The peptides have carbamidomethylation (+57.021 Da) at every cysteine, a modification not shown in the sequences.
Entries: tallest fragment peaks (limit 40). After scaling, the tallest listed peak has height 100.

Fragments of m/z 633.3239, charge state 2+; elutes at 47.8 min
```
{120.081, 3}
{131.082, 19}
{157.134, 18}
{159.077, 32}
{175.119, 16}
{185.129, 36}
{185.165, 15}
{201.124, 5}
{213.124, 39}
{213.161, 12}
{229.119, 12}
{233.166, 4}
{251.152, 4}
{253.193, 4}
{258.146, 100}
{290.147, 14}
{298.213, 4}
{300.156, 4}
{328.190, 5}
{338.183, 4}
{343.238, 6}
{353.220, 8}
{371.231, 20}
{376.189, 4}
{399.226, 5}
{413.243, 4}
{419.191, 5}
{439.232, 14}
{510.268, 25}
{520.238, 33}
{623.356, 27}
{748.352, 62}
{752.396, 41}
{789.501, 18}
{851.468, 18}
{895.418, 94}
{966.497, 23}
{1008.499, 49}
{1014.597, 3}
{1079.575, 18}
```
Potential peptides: {"SAVLFDITEDR": 0.99}
From protein: E3 ubiquitin-protein ligase RNF43 (RNF43, Q68DV7); Protein positions: 135-145; Taxon: Homo sapiens; Precursor neutral mass: 1264.633 Da
Fragment annotation: 120.081: Imm-F | 131.082: a2 | 159.077: b2 | 175.119: y1 | 185.165: internal VL-CO | 201.124: internal DI-CO | 213.161: internal VL | 229.119: internal DI | 258.146: b3 | 290.147: y2 | 343.238: a4 | 353.220: b4-H2O | 371.231: b4 | 376.189: internal LFD | 419.191: y3 | 520.238: y4 | 748.352: y6 | 895.418: y7 | 1008.499: y8

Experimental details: Sample: Homo sapiens. Note that fragmentation was by HCD.